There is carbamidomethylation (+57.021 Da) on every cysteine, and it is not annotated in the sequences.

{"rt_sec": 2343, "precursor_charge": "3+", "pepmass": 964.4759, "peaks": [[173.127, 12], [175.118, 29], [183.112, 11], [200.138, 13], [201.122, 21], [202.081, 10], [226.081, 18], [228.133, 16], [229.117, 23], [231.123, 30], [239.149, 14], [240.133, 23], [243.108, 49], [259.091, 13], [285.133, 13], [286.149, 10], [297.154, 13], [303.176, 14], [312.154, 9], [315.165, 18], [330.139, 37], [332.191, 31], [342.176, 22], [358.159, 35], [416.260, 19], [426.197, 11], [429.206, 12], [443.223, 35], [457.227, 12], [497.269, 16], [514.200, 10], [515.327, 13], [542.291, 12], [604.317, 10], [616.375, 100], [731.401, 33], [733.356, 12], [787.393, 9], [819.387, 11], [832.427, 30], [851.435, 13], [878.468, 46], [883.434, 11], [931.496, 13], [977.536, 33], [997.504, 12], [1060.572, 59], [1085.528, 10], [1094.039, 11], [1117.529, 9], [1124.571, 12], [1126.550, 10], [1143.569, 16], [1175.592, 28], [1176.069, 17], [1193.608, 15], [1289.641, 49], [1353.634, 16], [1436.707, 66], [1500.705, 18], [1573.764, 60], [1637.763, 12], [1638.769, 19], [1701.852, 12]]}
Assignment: LSNQVVEEVQKHFNDM[Oxidation]VFDTVIQR (99%)
Mods: oxidation on M16; Theoretical neutral mass: 2890.4283 Da; Error: -7.8 ppm; Share of listed intensity explained: 69%; Cleavages seen: 17 of 23; Taxon: Flavobacterium johnsoniae; Neutral mass: 2890.406 Da; Residues whose order the peaks leave open: L1-S2, V6-Q10, N14-D15
Annotation:
* 173.13 = a2
* 175.12 = y1
* 183.11 = b2-H2O
* 201.12 = b2
* 286.15 = y2-NH3
* 297.15 = b3-H2O
* 303.18 = y2
* 315.17 = b3
* 330.14 = int SNQ
* 342.18 = int NQV
* 358.16 = int VEE
* 416.26 = y3
* 426.20 = b4-NH3
* 429.21 = int SNQV
* 443.22 = b4
* 457.23 = int VVEE
* 514.20 = int HFND
* 515.33 = y4
* 542.29 = b5
* 616.38 = y5
* 731.40 = y6
* 787.39 = y13-CH4SO 2+
* 819.39 = y13 2+
* 851.44 = y14-CH4SO 2+
* 878.47 = y7
* 883.43 = y14 2+
* 977.54 = y8
* 1060.57 = y9-CH4SO
* 1117.53 = y18-NH3 2+
* 1124.57 = y9
* 1175.59 = y10-CH4SO
* 1289.64 = y11-CH4SO
* 1353.63 = y11
* 1436.71 = y12-CH4SO
* 1500.71 = y12
* 1573.76 = y13-CH4SO
* 1637.76 = y13
* 1638.77 = y13 13C
* 1701.85 = y14-CH4SO

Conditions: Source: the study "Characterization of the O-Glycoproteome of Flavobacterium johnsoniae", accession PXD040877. organism=Flavobacterium johnsoniae UW101. Experimental condition: strain: UW101; material: soluble fraction; extract: SDS-PAGE gel bands, trypsin digest. The peptides result from digestion with trypsin. Instrument = Orbitrap Fusion Lumos.